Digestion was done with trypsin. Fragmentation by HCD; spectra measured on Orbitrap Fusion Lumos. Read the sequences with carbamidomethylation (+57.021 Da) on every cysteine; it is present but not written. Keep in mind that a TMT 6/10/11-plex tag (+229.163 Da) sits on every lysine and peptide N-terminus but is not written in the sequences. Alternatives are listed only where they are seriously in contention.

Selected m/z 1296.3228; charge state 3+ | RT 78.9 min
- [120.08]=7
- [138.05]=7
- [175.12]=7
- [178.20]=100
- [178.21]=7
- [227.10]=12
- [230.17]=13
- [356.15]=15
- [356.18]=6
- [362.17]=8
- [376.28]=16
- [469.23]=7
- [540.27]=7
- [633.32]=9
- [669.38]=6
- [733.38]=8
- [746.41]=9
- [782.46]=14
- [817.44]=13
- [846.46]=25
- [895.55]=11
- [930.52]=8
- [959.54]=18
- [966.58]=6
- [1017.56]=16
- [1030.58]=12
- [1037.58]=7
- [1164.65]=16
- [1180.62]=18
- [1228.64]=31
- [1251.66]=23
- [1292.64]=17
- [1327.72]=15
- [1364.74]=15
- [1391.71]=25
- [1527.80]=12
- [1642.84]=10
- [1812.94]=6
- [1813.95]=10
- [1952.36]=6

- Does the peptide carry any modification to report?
  Yes, the peptide has oxidation on M1 and oxidation on M9.

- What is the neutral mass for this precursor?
  By the relation M = (m/z − 1.00728) × 3, M is 3885.947 Da.

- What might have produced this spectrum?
  - M(ox)GELGLLAM(ox)DVPEELSGAGLDYLAYSIALEEISR (99%)

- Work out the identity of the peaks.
  175.12	y1
633.32	y5
746.41	y6
817.44	y7
930.52	y8
1017.56	y9
1180.62	y10
1251.66	y11
1364.74	y12
1527.80	y13
1642.84	y14
1812.94	y16
733.38	b5
846.46	b6
959.54	b7
1030.58	b8
1292.64	b10
1391.71	b11
669.38	b5-CH4SO
782.46	b6-CH4SO
895.55	b7-CH4SO
966.58	b8-CH4SO
1228.64	b10-CH4SO
1327.72	b11-CH4SO
227.10	internal PE
356.15	internal PEE
469.23	internal PEEL
230.17	intact tag
1813.95	y16 isotope

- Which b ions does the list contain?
  b5, b6, b7, b8, b10 and b11.

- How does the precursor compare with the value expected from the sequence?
  theoretical_mz=1296.3230; error=-0.1 ppm.

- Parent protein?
  Short-chain specific acyl-CoA dehydrogenase, mitochondrial (Acads, Q07417), residues 74 to 107.